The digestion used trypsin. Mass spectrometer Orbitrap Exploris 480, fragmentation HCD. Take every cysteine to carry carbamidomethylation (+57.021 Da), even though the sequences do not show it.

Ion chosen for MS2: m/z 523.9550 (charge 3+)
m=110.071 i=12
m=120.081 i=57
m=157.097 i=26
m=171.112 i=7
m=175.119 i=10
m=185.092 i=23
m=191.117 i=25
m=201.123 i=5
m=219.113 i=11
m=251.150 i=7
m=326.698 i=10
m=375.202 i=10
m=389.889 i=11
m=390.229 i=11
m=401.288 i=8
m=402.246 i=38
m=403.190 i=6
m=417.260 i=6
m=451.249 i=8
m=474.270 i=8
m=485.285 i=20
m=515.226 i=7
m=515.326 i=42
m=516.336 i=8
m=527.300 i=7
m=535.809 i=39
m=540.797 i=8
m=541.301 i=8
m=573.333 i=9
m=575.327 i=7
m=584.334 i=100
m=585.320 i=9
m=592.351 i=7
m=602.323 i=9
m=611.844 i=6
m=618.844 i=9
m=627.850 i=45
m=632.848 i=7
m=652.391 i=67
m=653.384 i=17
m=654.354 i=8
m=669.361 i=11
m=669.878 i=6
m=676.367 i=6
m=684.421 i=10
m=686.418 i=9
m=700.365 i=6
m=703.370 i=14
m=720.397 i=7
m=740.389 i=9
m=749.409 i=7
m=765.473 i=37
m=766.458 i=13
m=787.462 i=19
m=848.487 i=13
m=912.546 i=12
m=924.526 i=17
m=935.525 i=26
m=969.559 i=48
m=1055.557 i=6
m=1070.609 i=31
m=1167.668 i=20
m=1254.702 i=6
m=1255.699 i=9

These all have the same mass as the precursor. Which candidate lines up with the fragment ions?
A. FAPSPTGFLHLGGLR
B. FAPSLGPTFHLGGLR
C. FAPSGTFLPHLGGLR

A, i.e. FAPSPTGFLHLGGLR.

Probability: 0.99
Peak labels: [(584.334, "y11 2+"), (652.391, "y6"), (120.081, "imm. F"), (969.559, "y9"), (627.850, "y12 2+"), (515.326, "y5"), (535.809, "y10 2+"), (402.246, "y4"), (765.473, "y7"), (1070.609, "y10"), (157.097, "internal PS-CO"), (191.117, "a2"), (185.092, "internal PS"), (1167.668, "y11"), (485.285, "y9 2+"), (912.546, "y8"), (110.071, "imm. H"), (219.113, "b2"), (326.698, "y6 2+"), (175.119, "y1"), (1255.699, "y12 isotope"), (618.844, "y12-H2O 2+"), (171.112, "internal LG"), (527.300, "y10-NH3 2+"), (575.327, "y11-H2O 2+"), (251.150, "internal LH"), (676.367, "y13 2+"), (1254.702, "y12")]
Further peaks fit a co-eluting peptide: LFRPVAADGQLHTLGDLLR (4+, m/z 523.80): y3 401.288, b3 417.260, y5 573.333, b6 684.421, y6 686.418, y7 787.462, y8 924.526, b10 1055.557